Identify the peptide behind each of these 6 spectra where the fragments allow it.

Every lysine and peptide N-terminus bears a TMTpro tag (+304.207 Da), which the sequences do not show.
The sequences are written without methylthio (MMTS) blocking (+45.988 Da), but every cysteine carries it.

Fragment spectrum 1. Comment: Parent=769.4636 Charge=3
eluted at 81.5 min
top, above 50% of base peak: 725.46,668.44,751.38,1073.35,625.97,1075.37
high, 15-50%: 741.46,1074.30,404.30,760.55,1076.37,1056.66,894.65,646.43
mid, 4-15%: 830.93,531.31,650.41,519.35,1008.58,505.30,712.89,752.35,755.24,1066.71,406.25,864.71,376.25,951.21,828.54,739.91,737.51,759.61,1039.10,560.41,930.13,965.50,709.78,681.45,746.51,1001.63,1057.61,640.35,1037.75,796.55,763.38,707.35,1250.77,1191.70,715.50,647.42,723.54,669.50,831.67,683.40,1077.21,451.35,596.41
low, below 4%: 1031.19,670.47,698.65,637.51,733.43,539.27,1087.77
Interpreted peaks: 646.43 -> y6; 1250.77 -> y9 +GKD; 625.97 -> y9(2+); 683.40 -> y10(2+) +D; 739.91 -> y11(2+) +L; 796.55 -> y12(2+) +I; 531.31 -> y12(3+); 894.65 -> y14(2+) +PV; 951.21 -> y15(2+) +I; 406.25 -> b1 +T; 519.35 -> b2 +I; 715.50 -> b4 +PV; 828.54 -> b5 +I; 1056.66 -> b7 +LD; 830.93 -> b10(2+) +GKD; 930.13 -> b12(2+) +VV; 1031.19 -> b14(2+) +AM; 1066.71 -> b15(2+) +A; 647.42 -> y6 13C; 1057.61 -> b7 13C
Ranking:
  TIPVILDGKDVVAMAR, probability 0.99
Elemental formula: C91[13C]14H182N22[15N]4O28S | Measured neutral mass: 2305.369 Da

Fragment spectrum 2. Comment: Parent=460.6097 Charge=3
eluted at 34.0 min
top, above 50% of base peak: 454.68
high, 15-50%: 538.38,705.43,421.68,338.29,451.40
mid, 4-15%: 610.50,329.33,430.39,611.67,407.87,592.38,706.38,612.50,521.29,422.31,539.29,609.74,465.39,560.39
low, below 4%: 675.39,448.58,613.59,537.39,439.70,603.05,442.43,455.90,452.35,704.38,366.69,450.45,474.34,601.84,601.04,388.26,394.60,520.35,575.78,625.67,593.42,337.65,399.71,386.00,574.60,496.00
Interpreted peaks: 451.40 -> y1 +K; 538.38 -> y2 +S; 675.39 -> y3 +H; 338.29 -> y3(2+); 430.39 -> y5(2+) +AL; 521.29 -> b2 +SE; 592.38 -> b3 +A; 705.43 -> b4 +L; 421.68 -> b5(2+) +H; 465.39 -> b6(2+) +S; 454.68 -> prec-18(3+); 452.35 -> y1 13C; 539.29 -> y2 13C; 593.42 -> b3 13C; 706.38 -> b4 13C
Ranking:
  SEALHSK, probability 0.99
Elemental formula: C48[13C]14H104N12[15N]4O18 | Measured neutral mass: 1378.807 Da

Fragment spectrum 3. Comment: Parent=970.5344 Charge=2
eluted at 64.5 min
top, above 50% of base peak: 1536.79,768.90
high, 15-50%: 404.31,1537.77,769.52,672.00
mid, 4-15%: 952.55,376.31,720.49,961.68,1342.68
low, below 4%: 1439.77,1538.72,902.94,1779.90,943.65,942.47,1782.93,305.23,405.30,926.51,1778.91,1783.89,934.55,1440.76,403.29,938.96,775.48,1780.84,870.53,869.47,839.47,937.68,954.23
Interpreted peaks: 1342.68 -> y12; 672.00 -> y12(2+); 1439.77 -> y13 +P; 720.49 -> y13(2+); 1536.79 -> y14 +P; 768.90 -> y14(2+); 404.31 -> b1 +V; 376.31 -> a1; 961.68 -> prec-18(2+); 405.30 -> b1 13C; 1440.76 -> y13 13C; 1537.77 -> y14 13C
Ranking:
  VPPPPQSVSMAEQLR, probability 0.60
Measured neutral mass: 1939.054 Da

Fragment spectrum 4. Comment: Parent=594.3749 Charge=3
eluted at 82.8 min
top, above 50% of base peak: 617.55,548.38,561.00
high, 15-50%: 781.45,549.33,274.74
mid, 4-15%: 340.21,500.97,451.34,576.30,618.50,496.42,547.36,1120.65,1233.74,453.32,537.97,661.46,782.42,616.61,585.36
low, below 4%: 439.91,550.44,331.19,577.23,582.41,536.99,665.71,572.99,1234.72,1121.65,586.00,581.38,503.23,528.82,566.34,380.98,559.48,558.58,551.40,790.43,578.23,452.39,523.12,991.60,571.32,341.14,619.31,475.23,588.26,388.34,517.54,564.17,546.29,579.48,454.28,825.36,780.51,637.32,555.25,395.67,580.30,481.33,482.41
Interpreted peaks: 451.34 -> y1 +K; 548.38 -> y2 +P; 274.74 -> y2(2+); 661.46 -> y3 +L; 331.19 -> y3(2+); 500.97 -> y6(2+) +PLE; 582.41 -> y7(2+) +Y; 781.45 -> b4; 439.91 -> b5(2+) +P; 991.60 -> b6 +L; 496.42 -> b6(2+); 1120.65 -> b7 +E; 561.00 -> b7(2+); 1233.74 -> b8 +L; 617.55 -> b8(2+); 452.39 -> y1 13C; 549.33 -> y2 13C; 782.42 -> b4 13C; 1121.65 -> b7 13C; 1234.72 -> b8 13C
Ranking:
  TLVYPLELPK, probability 0.99
Elemental formula: C73[13C]14H143N13[15N]4O21 | Measured neutral mass: 1780.103 Da

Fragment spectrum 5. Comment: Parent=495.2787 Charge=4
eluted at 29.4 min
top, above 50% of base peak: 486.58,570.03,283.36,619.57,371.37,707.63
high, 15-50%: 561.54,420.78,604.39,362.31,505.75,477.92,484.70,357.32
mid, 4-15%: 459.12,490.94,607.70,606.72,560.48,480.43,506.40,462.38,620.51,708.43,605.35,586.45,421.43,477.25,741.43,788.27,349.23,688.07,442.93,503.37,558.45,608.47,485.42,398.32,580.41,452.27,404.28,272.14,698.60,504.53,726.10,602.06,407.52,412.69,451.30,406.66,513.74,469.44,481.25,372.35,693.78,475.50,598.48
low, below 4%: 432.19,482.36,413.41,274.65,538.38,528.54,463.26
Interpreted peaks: 272.14 -> y2 +PR; 283.36 -> y4(2+) +HR; 462.38 -> y8(2+); 505.75 -> y9(2+) +S; 570.03 -> y10(2+) +Q; 619.57 -> y11(2+) +V; 459.12 -> y12(3+) +H; 404.28 -> b1 +V; 503.37 -> b2 +V; 604.39 -> b3 +T; 741.43 -> b4 +H; 371.37 -> b4(2+); 420.78 -> b5(2+) +V; 484.70 -> b6(2+) +Q; 607.70 -> b9(2+) +SGT; 707.63 -> b11(2+) +AE; 586.45 -> b3-18; 490.94 -> prec-18(4+); 605.35 -> b3 13C
Ranking:
  VVTHVQSGTAEHRPR, probability 0.99
Elemental formula: C78[13C]7H141N27[15N]2O25 | Measured neutral mass: 1977.086 Da

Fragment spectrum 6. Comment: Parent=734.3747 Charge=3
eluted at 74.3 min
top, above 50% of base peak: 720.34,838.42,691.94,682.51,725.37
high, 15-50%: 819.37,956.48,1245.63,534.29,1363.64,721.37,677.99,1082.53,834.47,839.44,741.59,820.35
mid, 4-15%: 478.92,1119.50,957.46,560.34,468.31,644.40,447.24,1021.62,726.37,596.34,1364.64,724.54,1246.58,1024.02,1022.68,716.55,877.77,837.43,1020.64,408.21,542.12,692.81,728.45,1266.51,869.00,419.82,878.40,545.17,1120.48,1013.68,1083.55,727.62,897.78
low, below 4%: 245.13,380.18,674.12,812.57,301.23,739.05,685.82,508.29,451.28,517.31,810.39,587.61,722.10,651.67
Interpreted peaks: 447.24 -> y4; 534.29 -> y5 +S; 720.34 -> y6 +W; 819.37 -> y7 +V; 956.48 -> y8 +H; 478.92 -> y8(2+); 1119.50 -> y9 +Y; 560.34 -> y9(2+); 1266.51 -> y10 +F; 1363.64 -> y11 +P; 682.51 -> y11(2+); 739.05 -> y12(2+) +I; 468.31 -> b1 +Y; 596.34 -> b2 +Q; 725.37 -> b3 +E; 838.42 -> b4 +I; 1082.53 -> b6 +PF; 1245.63 -> b7 +Y; 691.94 -> b8(2+) +H; 741.59 -> b9(2+) +V; 834.47 -> b10(2+) +W; 517.31 -> y5-17; 869.00 -> b11-18(2+); 721.37 -> y6 13C; 726.37 -> b3 13C; 820.35 -> y7 13C; 839.44 -> b4 13C; 957.46 -> y8 13C; 1083.55 -> b6 13C; 1120.48 -> y9 13C; 1246.58 -> b7 13C; 1364.64 -> y11 13C
Ranking:
  YQEIPFYHVWSGSQR, probability 0.99
Elemental formula: C97[13C]7H146N24[15N]2O27 | Measured neutral mass: 2200.102 Da

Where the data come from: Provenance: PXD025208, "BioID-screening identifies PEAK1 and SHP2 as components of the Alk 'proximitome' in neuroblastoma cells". Sample from Homo sapiens. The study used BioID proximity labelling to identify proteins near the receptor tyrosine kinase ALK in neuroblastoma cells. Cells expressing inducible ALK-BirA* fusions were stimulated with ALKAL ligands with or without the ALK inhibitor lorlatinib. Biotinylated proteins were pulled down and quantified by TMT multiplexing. Sample details: strain: neuroblastoma cell line expressing inducible ALK-BirA*; material: cells; extract: streptavidin pull-down of biotinylated proteins. The proteins underwent trypsin digestion. Acquisition: CID on Orbitrap Fusion Lumos. Fragment tolerance: 0.5 m/z.